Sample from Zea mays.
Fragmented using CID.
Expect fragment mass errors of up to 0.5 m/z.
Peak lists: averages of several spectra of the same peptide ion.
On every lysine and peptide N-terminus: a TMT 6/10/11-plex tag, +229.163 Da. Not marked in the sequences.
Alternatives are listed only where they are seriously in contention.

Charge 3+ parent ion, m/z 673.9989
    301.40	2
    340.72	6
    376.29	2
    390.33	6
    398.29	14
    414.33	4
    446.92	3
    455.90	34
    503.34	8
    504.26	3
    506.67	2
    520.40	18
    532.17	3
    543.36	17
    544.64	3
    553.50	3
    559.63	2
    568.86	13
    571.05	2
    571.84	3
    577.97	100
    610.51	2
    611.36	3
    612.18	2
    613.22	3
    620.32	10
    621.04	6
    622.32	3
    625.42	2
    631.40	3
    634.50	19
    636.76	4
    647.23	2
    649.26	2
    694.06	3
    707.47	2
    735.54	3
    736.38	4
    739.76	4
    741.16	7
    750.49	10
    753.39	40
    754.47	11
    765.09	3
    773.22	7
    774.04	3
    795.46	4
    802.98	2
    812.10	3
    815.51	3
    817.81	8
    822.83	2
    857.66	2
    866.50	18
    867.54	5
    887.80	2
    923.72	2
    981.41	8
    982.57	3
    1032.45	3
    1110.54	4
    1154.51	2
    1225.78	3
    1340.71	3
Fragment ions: y3 +TNR = 390.33, y4 +L = 503.34, y6 +SY = 753.39, y7 +I = 866.50, y8 +D = 981.41, y9 +E = 1110.54, y10^2 +D = 613.22, y11 +D = 1340.71, b2 +AL = 414.33, b3 +E = 543.36, b4^2 +H = 340.72, b5 +D = 795.46, b5^2 = 398.29, b6^2 +D = 455.90, b7^2 +E = 520.40, b8 +D = 1154.51, b8^2 = 577.97, b9^2 +I = 634.50, y6-17 = 736.38, b8-18^2 = 568.86, b11-18^2 = 750.49, y4+i = 504.26, y6+i = 754.47, y7+i = 867.54, y8+i = 982.57
Putative peptide: ALEHDDEDISYLTNR 0.99
Chemical formula: C83[13C]4H135N22[15N]O32
Cleavages seen: 10 of 14
Stretches of unproven order: A1-L2, S10-Y11, T13-R15